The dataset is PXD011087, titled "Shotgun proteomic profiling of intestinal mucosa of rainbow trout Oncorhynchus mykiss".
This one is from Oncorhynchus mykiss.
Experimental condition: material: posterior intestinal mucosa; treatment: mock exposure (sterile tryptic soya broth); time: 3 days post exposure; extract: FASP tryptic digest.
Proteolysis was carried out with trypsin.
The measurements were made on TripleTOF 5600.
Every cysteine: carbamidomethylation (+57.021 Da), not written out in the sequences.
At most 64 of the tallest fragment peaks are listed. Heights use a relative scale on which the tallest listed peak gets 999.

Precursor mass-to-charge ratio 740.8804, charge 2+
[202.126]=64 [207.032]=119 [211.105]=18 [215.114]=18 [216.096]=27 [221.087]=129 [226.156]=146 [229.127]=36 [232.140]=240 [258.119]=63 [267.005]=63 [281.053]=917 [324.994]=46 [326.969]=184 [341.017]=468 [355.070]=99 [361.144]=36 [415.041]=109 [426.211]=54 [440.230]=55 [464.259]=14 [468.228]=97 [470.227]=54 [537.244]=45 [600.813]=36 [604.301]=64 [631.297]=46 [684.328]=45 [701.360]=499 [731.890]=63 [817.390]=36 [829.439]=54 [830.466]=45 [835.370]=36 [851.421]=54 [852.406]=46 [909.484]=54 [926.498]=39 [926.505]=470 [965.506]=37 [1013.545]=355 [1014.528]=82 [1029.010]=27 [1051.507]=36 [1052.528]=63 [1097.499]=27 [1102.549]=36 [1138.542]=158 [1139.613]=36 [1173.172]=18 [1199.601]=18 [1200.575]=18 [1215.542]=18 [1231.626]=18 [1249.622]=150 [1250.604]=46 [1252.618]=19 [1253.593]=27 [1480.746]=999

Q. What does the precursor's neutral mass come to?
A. 1479.746 Da, which is the difference m/z − 1.00728 multiplied by 2.

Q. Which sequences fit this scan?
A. (pyro)-QVAWSPKPSVADGR
Posterior probability: 99%
Alternatives: none close

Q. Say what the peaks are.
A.
  1480.746 parent
  701.360 y7
  926.505 y9
  1013.545 y10
  232.140 y2
  1249.622 b12
  468.228 b4
  604.301 y6
  440.230 a4
  470.227 int(PSVAD)
  829.439 y8
  909.484 y9-NH3
  537.244 b5-H2O
  684.328 y7-NH3
  1252.618 y12-H2O
  211.105 b2
  215.114 y2-NH3
  1199.601 y11
  1231.626 b12-H2O

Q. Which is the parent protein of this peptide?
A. Collagen type VI alpha 6 chain (A0A8C7NLH4), residues 1585 to 1598; it is shared, with other genes numbering 1.

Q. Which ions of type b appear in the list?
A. b2, b4 and b12.